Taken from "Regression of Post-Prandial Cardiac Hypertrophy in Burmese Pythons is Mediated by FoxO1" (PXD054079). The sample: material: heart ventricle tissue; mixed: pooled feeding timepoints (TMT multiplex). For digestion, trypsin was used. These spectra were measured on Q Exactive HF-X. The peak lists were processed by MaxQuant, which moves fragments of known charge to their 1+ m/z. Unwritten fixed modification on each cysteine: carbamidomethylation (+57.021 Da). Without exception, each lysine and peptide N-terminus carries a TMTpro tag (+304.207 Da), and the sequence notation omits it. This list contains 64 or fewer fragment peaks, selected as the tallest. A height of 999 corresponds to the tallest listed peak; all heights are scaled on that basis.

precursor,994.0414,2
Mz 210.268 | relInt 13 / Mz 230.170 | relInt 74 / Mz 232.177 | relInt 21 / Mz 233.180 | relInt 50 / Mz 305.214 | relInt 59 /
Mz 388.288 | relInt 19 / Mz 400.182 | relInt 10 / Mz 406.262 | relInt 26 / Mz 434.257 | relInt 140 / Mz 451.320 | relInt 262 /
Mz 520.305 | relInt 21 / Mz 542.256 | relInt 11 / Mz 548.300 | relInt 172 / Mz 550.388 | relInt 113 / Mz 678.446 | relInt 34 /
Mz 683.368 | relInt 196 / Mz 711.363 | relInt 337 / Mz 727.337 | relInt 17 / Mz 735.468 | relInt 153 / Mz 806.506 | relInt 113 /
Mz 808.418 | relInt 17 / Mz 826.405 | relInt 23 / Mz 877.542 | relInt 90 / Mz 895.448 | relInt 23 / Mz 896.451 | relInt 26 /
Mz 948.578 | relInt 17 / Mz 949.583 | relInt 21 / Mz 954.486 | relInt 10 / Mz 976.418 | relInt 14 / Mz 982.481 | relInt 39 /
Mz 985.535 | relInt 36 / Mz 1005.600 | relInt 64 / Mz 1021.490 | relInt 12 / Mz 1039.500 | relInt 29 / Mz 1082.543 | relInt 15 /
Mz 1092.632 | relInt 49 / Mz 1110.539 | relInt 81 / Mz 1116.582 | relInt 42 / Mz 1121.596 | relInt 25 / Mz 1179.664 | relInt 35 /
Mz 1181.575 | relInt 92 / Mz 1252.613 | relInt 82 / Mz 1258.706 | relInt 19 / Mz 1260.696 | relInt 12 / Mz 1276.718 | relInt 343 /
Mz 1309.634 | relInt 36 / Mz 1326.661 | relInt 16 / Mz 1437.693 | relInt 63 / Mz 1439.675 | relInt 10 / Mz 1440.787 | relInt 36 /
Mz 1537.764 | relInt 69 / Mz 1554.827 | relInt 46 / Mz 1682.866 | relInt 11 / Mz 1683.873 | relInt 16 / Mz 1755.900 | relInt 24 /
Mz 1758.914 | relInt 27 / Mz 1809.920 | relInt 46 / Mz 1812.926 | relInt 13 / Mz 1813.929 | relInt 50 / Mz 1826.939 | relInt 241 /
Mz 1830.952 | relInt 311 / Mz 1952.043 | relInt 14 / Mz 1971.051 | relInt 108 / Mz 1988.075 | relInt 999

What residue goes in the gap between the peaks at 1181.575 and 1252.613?
Taking the difference yields 71.038, in agreement with alanine (A), residue mass 71.037.

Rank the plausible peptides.
ENYPSSGAAAGQVK
Confidence: very strong

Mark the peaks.
ion	m/z
y1 +K	451.320
y2 +V	550.388
y3 +Q	678.446
y4 +G	735.468
y5 +A	806.506
y6 +A	877.542
y7 +A	948.578
y8 +G	1005.600
y9 +S	1092.632
y10 +S	1179.664
y11 +P	1276.718
b1 +E	434.257
b2 +N	548.300
b3 +Y	711.363
b4 +P	808.418
b5 +S	895.448
b6 +S	982.481
b7 +G	1039.500
b8 +A	1110.539
b9 +A	1181.575
b10 +A	1252.613
b11 +G	1309.634
b12 +Q	1437.693
y11-H2O	1258.706
b7-H2O	1021.490
a1	406.262
a2	520.305
a3	683.368
a6	954.486
a8	1082.543
p-NH3^2	985.535
internal-PSSGA	400.182
tag ion	305.214
b5 iso1	896.451
y7 iso1	949.583

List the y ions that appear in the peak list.
y1, y2, y3, y4, y5, y6, y7, y8, y9, y10 and y11.

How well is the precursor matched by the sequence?
Computed m/z 994.0407, giving +0.8 ppm error.